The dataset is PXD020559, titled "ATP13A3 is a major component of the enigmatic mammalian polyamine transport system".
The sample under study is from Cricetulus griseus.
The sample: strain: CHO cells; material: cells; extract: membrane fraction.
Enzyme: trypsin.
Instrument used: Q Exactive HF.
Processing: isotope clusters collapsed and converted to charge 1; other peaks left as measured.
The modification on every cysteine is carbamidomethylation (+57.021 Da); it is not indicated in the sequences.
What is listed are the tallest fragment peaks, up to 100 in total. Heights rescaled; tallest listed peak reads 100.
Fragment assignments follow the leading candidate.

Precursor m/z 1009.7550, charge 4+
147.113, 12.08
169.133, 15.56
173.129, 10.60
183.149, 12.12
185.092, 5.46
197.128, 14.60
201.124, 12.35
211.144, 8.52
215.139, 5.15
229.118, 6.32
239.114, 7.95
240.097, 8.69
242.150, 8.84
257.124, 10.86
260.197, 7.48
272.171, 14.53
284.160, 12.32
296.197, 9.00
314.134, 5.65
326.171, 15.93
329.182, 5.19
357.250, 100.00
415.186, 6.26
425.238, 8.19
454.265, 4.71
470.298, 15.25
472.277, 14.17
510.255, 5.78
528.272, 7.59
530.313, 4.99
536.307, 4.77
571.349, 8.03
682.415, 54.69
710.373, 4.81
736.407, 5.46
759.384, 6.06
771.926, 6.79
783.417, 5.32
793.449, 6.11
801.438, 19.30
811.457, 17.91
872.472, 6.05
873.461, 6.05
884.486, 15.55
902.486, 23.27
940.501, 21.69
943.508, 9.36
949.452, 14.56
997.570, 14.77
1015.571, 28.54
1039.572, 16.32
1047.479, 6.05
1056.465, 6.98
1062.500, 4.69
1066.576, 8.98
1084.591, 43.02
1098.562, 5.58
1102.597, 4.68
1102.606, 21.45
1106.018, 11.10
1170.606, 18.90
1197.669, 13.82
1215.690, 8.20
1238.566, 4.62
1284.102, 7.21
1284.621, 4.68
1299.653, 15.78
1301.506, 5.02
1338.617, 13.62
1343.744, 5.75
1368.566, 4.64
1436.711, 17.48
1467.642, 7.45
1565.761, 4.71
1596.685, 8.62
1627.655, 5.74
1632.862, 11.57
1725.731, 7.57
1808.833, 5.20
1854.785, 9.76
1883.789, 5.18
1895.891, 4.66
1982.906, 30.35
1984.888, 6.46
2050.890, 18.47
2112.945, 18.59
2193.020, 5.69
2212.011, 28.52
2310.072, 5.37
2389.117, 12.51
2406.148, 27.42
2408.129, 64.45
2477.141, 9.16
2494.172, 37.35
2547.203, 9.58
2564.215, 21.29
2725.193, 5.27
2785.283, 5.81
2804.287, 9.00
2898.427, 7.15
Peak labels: {"147.113": "y1+ +K", "260.197": "y2+ +L", "357.250": "y3+ +P", "472.277": "y4+ +D", "682.415": "y6+ +PI", "811.457": "y7+ +E", "940.501": "y8+ +E", "1039.572": "y9+ +V", "1170.606": "y10+ +M", "1299.653": "y11+ +E", "1436.711": "y12+ +H", "1565.761": "y13+ +E", "1808.833": "y15+ +NE", "1895.891": "y16+ +S", "1982.906": "y17+ +S", "1106.018": "y19++ +VE", "2310.072": "y20+ +V", "2494.172": "y22+ +SP", "470.298": "b4+", "571.349": "b5+ +T", "801.438": "b7+ +TE", "902.486": "b8+ +T", "1015.571": "b9+ +I", "1102.597": "b10+ +S", "1215.690": "b11+ +L", "1343.744": "b12+ +Q", "736.407": "b13++ +Q", "771.926": "b14++ +A", "454.265": "y4-H2O+", "793.449": "y7-H2O+", "1047.479": "y18-H2O++", "2193.020": "y19-H2O+", "2389.117": "y21-H2O+", "2477.141": "y22-NH3+", "2547.203": "y23-H2O+", "1338.617": "y24-NH3++", "2804.287": "y25-NH3+", "211.144": "b2-NH3+", "1084.591": "b10-H2O+", "1197.669": "b11-H2O+", "169.133": "int PV-CO", "173.129": "int IS-CO", "185.092": "int SP", "197.128": "int PV", "201.124": "int IS", "215.139": "int IT", "229.118": "int VE", "242.150": "int LQ", "257.124": "int QQ", "284.160": "int SPV", "296.197": "int PVV", "326.171": "int PID", "329.182": "int SLQ", "425.238": "int PVVE", "536.307": "int PIDPL"}
Top hit: KVEITTETISLQQASPVVESSNEEHEMVEEPIDPLK
Confidence in the match: 99%
Other candidates: none
Molecular formula: C173H283N43O65S
Theoretical neutral mass: 4034.9882 Da
Precursor mass error: +0.7 ppm
Intensity explained: 62%
Cleavages seen: 27 of 35
Protein match: GPI-anchor transamidase (Pigk, A0A8C2LJB6)
Residues: 309-344
Taxon: Cricetulus griseus
Observed mass: 4034.991 Da
Order taken from the database: K1-I4, T6-E7, S15-P16, V18-E19, N22-E23, P31-I32